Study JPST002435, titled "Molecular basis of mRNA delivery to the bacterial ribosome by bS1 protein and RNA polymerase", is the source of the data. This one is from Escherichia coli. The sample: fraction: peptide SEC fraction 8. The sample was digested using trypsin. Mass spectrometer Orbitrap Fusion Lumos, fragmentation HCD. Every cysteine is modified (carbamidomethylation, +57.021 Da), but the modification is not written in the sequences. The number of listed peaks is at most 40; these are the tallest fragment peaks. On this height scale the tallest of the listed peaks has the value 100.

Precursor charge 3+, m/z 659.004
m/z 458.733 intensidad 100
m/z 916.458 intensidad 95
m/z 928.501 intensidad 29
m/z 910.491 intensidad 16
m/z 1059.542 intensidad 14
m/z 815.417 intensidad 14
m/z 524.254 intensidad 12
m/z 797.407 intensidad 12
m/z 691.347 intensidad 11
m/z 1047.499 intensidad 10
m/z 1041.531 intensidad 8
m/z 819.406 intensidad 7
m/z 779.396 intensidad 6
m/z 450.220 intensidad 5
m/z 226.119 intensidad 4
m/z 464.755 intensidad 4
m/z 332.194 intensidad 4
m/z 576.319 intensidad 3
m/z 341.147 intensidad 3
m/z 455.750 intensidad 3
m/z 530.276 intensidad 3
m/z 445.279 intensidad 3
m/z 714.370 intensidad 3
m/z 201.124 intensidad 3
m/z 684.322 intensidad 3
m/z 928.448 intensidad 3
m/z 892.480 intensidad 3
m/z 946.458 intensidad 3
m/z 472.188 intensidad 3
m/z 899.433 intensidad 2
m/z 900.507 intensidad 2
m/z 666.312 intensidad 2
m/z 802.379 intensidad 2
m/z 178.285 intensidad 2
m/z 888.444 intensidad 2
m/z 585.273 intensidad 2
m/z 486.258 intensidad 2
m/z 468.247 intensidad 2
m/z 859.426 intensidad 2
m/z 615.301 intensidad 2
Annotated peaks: y3 at 332.194 | y4 at 445.279 | y5 at 576.319 | y6 at 691.347 | y7 at 819.406 | y8 at 916.458 | y8^2+ at 458.733 | y9 at 1047.499 | y9^2+ at 524.254 | b2 at 201.124 | b5 at 486.258 | b7 at 714.370 | b8 at 815.417 | b9 at 928.501 | b10 at 1059.542 | y7-NH3 at 802.379 | y8-NH3 at 899.433 | y8-NH3^2+ at 450.220 | b5-H2O at 468.247 | b8-H2O at 797.407 | b9-H2O at 910.491 | b10-H2O at 1041.531 | a9 at 900.507 | internal-PQ at 226.119 | internal-PQD at 341.147 | internal-MPQD at 472.188 | internal-PQDMI at 585.273
First choice: LSLGDLDTLMPQDMINAK (confident, 99%)
Modified residues: none
Calculated monoisotopic mass: 1973.9802 Da
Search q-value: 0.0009
Source protein: DNA-directed RNA polymerase subunit beta (rpoB, P0A8V4)
Neutral mass: 1973.990 Da
Residues the ladder does not order: L1-S2, L3-D5, L6-D7, N16-K18